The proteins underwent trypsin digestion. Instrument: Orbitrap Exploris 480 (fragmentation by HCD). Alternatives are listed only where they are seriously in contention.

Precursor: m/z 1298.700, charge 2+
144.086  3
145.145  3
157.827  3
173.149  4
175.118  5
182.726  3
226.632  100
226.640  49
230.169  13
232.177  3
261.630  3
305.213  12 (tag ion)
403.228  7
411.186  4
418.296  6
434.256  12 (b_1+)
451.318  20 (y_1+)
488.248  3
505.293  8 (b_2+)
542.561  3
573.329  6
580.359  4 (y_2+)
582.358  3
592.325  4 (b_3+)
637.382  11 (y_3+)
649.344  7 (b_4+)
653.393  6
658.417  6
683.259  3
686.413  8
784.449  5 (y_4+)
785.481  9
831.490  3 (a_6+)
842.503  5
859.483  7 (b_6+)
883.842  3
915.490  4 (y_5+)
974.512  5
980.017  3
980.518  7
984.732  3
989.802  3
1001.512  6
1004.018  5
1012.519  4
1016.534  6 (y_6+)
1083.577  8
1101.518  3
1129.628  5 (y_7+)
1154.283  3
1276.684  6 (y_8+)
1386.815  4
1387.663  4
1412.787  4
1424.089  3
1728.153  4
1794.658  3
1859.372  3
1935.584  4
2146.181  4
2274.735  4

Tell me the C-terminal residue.
The residue is lysine (K).

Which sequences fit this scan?
[TMTpro]-EASGPINFTVFLTMFGEK[TMTpro]
Estimated confidence: high

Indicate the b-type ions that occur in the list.
b1, b2, b3, b4 and b6.

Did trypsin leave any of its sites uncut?
No missed cleavages.